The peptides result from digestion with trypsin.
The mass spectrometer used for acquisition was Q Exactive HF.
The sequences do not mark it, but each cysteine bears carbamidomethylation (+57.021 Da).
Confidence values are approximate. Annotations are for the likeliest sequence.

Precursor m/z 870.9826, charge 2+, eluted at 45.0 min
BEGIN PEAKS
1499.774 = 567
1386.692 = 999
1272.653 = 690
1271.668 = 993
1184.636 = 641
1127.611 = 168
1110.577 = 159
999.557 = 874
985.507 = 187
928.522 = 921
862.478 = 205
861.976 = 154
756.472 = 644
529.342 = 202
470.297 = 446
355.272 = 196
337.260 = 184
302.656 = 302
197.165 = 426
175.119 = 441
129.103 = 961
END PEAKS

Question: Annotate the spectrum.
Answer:
ion	m/z
y1	175.119
b3-H2O	337.260
b3	355.272
b4	470.297
y5	529.342
y7	756.472
parent-H2O^2	861.976
parent-NH3^2	862.478
y9	928.522
b10	985.507
y10	999.557
y11-NH3	1110.577
y11	1127.611
y12	1184.636
y13	1271.668
y14	1386.692
y15	1499.774

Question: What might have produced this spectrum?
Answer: KLLDSGQAGDNIGALIR
Chance of being right: 99%

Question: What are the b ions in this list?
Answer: b3, b4 and b10.

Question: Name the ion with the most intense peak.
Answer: m/z 1386.692 is labelled y14, which refers to the last 14 residues (DSGQAGDNIGALIR), charge 1+.

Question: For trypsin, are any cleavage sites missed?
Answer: 1 (after K1).